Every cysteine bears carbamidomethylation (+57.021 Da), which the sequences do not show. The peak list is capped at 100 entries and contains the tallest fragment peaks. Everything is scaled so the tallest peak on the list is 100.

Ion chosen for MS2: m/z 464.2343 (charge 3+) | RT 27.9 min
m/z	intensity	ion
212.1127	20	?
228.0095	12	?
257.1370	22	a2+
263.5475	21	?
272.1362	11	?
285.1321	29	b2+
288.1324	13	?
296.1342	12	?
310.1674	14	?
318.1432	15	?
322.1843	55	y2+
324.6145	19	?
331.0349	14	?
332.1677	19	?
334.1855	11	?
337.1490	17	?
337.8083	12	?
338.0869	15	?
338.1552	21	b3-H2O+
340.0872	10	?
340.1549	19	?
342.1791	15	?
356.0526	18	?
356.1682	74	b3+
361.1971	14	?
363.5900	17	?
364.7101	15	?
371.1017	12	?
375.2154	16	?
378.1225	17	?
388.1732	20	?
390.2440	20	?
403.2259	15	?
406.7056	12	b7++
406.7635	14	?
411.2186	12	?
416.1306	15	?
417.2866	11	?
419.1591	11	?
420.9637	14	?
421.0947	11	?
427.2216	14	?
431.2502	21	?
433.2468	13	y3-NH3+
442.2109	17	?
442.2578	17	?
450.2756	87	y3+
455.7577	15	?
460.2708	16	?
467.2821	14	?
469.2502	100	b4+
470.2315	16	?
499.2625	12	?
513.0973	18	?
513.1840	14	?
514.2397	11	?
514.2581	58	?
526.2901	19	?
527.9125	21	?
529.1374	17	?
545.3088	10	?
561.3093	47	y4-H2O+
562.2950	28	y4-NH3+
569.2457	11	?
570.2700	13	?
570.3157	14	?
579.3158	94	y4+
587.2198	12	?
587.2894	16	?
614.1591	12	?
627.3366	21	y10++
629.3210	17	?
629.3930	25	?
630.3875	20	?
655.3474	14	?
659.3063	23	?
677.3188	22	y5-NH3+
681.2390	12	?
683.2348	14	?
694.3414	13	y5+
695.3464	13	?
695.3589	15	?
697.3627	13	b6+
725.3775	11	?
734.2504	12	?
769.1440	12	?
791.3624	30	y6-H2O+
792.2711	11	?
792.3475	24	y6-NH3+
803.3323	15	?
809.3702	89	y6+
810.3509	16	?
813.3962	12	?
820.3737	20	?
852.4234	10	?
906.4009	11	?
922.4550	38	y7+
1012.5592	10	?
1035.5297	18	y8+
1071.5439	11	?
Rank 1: HFALIDDEKFR
Probability correct: 0.99
Other candidates: nothing close
Modifications: none
Elemental formula: C64H95N17O18
Error: -16.5 ppm
Share of listed intensity explained: 41%
Bond coverage: 9 of 10

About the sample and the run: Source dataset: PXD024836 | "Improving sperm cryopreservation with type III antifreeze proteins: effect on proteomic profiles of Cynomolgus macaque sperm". Experimental condition: organism: Macaca fascicularis; material: sperm. Protease: trypsin. The data come from timsTOF Pro.